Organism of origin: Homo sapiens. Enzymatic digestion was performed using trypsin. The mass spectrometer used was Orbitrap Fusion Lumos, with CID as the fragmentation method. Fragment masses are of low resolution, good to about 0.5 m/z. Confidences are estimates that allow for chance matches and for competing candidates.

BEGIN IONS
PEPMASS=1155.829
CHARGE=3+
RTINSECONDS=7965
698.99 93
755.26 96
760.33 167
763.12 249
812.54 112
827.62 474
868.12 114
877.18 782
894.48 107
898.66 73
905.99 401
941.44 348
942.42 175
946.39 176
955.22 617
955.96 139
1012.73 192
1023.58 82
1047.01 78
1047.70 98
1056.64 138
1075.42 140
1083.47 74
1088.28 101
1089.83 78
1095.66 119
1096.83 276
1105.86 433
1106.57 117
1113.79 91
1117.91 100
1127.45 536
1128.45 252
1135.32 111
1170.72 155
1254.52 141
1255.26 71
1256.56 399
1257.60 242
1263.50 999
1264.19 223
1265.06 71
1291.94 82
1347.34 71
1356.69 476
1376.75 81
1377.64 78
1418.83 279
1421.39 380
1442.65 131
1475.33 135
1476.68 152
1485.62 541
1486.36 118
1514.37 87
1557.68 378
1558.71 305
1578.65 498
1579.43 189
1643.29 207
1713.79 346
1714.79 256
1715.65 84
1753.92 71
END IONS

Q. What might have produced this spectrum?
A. EDMAALEK(tmt)DYEEVGVDSVEGEGEEEGEEY [high, 99%]

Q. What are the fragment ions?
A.
* 755.26 = y6
* 941.44 = y8
* 1127.45 = y10
* 1256.56 = y11
* 1442.65 = y13
* 1557.68 = y14
* 1713.79 = y16
* 760.33 = b7
* 763.12 = b11^2
* 827.62 = b12^2
* 877.18 = b13^2
* 955.22 = b15^2
* 1012.73 = b16^2
* 1105.86 = b18^2
* 1263.50 = b21^2
* 1291.94 = b22^2
* 1485.62 = b25^2
* 1578.65 = b27^2
* 1047.01 = b17-18^2
* 1096.83 = b18-18^2
* 1347.34 = b23-18^2
* 942.42 = y8 M+1
* 1128.45 = y10 M+1
* 1257.60 = y11 M+1
* 1558.71 = y14 M+1
* 1714.79 = y16 M+1

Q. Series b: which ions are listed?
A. b7, b11, b12, b13, b15, b16, b18, b21, b22, b25 and b27.

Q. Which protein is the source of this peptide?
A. Tubulin alpha-1A chain (TUBA1A, Q71U36), residues 423 to 451 (not unique: other genes encoding it, 1).

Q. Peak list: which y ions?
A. y6, y8, y10, y11, y13, y14 and y16.

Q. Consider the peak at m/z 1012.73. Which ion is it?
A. The ion b16^2 gives the peak at m/z 1012.73; it corresponds to the first 16 residues (EDMAALEKDYEEVGVD), charge 2+.